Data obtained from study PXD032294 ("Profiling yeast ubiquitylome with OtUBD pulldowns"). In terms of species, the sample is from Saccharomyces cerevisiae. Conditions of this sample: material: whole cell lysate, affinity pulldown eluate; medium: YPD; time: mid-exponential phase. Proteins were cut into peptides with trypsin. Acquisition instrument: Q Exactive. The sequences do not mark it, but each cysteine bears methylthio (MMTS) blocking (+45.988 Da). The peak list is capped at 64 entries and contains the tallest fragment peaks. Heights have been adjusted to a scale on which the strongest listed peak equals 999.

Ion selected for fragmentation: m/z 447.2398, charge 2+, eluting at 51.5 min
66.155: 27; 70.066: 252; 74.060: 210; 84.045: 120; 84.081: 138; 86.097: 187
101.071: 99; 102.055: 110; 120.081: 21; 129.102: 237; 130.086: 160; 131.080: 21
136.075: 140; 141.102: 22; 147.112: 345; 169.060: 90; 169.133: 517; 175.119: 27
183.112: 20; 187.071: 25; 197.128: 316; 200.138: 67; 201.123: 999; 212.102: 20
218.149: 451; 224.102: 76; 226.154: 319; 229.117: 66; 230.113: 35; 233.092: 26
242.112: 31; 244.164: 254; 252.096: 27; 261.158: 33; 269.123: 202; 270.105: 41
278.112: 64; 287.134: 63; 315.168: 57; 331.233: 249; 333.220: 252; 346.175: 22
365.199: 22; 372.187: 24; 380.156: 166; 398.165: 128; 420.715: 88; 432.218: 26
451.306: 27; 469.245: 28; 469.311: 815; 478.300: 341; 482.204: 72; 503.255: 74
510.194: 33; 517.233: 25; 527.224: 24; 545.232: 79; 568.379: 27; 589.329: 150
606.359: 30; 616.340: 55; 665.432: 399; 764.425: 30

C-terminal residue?
K, that is, lysine.

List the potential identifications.
EGTQFLAK
ID confidence: near certain, 99%
Other contenders: none in contention

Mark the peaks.
147.112  y1
218.149  y2
331.233  y3
478.300  y4
606.359  y5
764.425  y7
187.071  b2
129.102  y1-18
130.086  y1-17
200.138  y2-18
201.123  y2-17
589.329  y5-17
169.060  b2-18
270.105  b3-18
398.165  b4-18
545.232  b5-18
102.055  a1
269.123  internal GTQ-18
287.134  internal GTQ
74.060  immonium T
84.045  immonium E-18
84.081  immonium K-17
86.097  immonium L/I
101.071  immonium Q
120.081  immonium F

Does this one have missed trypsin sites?
No missed sites.

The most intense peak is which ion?
m/z 201.123 is y2-17: the last 2 residues (AK), charge 1+ after loss of ammonia.